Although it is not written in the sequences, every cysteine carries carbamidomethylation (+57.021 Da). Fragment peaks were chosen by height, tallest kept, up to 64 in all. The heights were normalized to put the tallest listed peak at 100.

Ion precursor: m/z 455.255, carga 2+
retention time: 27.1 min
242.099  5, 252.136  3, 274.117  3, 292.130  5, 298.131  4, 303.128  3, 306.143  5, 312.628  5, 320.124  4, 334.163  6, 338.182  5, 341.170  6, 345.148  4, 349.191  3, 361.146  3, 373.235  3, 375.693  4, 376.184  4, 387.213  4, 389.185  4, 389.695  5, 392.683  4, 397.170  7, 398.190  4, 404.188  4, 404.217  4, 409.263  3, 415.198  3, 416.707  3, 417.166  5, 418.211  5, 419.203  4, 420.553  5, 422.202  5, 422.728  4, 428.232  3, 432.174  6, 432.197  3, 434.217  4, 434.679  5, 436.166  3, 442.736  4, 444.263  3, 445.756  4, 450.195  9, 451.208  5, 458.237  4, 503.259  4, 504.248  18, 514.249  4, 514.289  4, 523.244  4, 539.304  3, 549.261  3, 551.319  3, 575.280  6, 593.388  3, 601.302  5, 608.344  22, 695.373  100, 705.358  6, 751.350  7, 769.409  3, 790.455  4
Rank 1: TLSGSFAVK
Conf.: 0.90
Mods: none | Molecular formula: C41H68N10O13 | Theoretical neutral mass: 908.4967 Da | Cleavages seen: 3 of 8
Annotated peaks: 274.117: internal GSF-H2O, 292.130: internal GSF, 306.143: internal SFA, 551.319: y5, 575.280: b6-H2O, 608.344: y6, 695.373: y7, 790.455: y8-H2O

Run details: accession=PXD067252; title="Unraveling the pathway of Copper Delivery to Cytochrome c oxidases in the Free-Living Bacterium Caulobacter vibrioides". The sample analysed here came from Caulobacter vibrioides NA1000. Experimental condition: strain: NA1000; material: whole cells. The enzyme used for digestion was trypsin. The instrument used was timsTOF Pro.